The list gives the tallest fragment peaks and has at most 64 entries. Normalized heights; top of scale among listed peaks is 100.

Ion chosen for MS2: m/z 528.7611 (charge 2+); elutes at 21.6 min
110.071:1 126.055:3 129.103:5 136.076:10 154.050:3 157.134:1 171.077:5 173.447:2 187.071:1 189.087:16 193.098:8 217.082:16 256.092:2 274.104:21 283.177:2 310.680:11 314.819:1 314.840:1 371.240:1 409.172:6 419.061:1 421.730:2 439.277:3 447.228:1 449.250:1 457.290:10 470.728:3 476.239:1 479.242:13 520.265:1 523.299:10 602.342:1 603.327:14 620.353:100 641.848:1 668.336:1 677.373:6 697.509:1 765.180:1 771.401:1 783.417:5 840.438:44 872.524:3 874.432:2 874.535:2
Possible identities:
* SEGYPGKRY | 99%
Monoisotopic mass: 1055.5036 Da
Precursor mass error: +3.8 ppm
Bond coverage: 4 of 8
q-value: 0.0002
Taxon: Homo sapiens
Order not fixed by the main ion series: S1-E2, G6-Y9
Fragment matches:
110.071 1 ?
126.055 3 ?
129.103 5 ?
136.076 10 imm Y
154.050 3 ?
157.134 1 ?
171.077 5 ?
173.447 2 ?
187.071 1 internal-EG
189.087 16 a2
193.098 8 ?
217.082 16 b2
256.092 2 b3-18
274.104 21 b3
283.177 2 internal-PGK
310.680 11 y5^2
314.819 1 ?
314.840 1 ?
371.240 1 ?
409.172 6 ?
419.061 1 ?
421.730 2 ?
439.277 3 internal-PGKR
447.228 1 ?
449.250 1 y3-17
457.290 10 ?
470.728 3 ?
476.239 1 y8-18^2
479.242 13 ?
520.265 1 ?
523.299 10 y4
602.342 1 ?
603.327 14 y5-17
620.353 100 y5
641.848 1 ?
668.336 1 ?
677.373 6 ?
697.509 1 ?
765.180 1 ?
771.401 1 ?
783.417 5 y6
840.438 44 y7
872.524 3 ?
874.432 2 ?
874.535 2 ?

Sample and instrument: The sample under study is from Homo sapiens. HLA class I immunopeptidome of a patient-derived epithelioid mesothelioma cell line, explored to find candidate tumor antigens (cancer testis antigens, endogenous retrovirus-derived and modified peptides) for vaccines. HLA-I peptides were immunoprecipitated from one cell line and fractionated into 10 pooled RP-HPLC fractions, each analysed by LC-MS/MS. Keep in mind that nobody digested this sample with a protease before measuring it. The instrument was Orbitrap Fusion.